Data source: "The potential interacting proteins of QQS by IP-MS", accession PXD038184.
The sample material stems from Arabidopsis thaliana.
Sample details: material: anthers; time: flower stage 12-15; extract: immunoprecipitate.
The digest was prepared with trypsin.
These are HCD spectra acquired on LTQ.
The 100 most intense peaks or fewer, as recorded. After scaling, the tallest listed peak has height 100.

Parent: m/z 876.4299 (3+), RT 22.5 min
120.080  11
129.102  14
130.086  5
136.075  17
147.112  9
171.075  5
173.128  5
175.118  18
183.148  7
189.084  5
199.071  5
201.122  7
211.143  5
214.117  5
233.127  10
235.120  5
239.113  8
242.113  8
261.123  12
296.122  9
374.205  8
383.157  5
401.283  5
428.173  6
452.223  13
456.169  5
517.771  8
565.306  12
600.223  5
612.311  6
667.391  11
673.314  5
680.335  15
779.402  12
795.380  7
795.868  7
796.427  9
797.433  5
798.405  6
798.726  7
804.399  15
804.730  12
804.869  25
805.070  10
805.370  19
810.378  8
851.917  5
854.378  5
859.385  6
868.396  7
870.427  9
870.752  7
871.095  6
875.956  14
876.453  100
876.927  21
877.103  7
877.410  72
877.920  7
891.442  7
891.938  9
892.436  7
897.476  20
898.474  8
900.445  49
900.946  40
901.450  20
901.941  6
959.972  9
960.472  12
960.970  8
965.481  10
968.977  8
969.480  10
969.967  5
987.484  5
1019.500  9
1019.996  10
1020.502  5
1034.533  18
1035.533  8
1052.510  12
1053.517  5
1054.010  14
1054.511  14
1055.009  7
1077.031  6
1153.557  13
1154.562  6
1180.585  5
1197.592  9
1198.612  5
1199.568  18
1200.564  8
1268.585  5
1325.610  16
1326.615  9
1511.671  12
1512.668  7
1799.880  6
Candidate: ESPYLTHPIFNMYHTEHELLR (confident, 99%)
Matched intensity: 45%
Bond coverage: 13 of 20
Precursor neutral mass: 2626.268 Da
Identified fragments:
y14^2 900.445
y14^2 isotope 900.946
y14^2 2nd isotope 901.450
y7 897.476
y1 175.118
y8 1034.533
Y immonium 136.075
y19^3 804.399
y19^3 isotope 804.730
int. PY 261.123
y6-NH3 779.402
y15-H2O^2 isotope 960.472
F immonium 120.080
y5 667.391
y19^3 2nd isotope 805.070
y15^2 isotope 969.480
y16^2 isotope 1019.996
int. PY-CO 233.127
y16^2 1019.500
b3-H2O 296.122
y15-H2O^2 959.972
y6 796.427
prec-H2O^3 870.427
y9 1197.592
y14-NH3^2 891.938
y15^2 968.977
y7 isotope 898.474
b7-H2O 810.378
y15-H2O^2 2nd isotope 960.970
int. TH 239.113
int. PYL 374.205
y8 isotope 1035.533
y8^2 517.771
y12^2 795.380
y14-NH3^2 isotope 892.436
y14-H2O^2 891.442
int. PI-CO 183.148
int. PYLTH 612.311
y14 1799.880
b2-H2O 199.071
y16^2 2nd isotope 1020.502
y6 isotope 797.433
y13^2 851.917
a2 189.084
int. HP 235.120
y3 401.283
int. PI 211.143
b6-H2O 673.314